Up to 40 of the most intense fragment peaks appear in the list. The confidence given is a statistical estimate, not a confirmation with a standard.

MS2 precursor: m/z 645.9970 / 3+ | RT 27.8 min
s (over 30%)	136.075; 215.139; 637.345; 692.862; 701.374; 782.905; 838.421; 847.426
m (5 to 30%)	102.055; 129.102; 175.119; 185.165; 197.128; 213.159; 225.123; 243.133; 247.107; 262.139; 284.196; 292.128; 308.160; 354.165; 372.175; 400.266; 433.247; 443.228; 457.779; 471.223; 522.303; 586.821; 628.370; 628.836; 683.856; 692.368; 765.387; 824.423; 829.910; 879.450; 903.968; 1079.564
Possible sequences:
1. ELT(+27.99)YQTEEDRKNILR - 0.45
2. ELT(+27.99)YQTEEDRKNLLR - 0.45
Mass alone cannot separate the I and L versions.
Ions assigned (top candidate):
ion	m/z
y1	175.119
y6^2	400.266
y7^2	457.779
y8^2	522.303
y9^2	586.821
y10^2	637.345
y11^2	701.374
y12^2	782.905
y13^2	847.426
y14^2	903.968
b2	243.133
b3	372.175
y10-NH3^2	628.836
y11-H2O^2	692.368
y11-NH3^2	692.862
y13-H2O^2	838.421
b2-H2O	225.123
b3-H2O	354.165
a1	102.055
a2	215.139
YQ internal	292.128
imm(Y)	136.075

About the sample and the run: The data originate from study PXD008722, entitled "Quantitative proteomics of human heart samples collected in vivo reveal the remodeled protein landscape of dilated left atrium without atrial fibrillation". The sample material stems from Homo sapiens. Conditions of this sample: material: right atrium biopsy; clinical group: mitral valve regurgitation; fraction: 12. The peptides result from digestion with trypsin. The mass spectrometer used was Q Exactive, with HCD as the fragmentation method.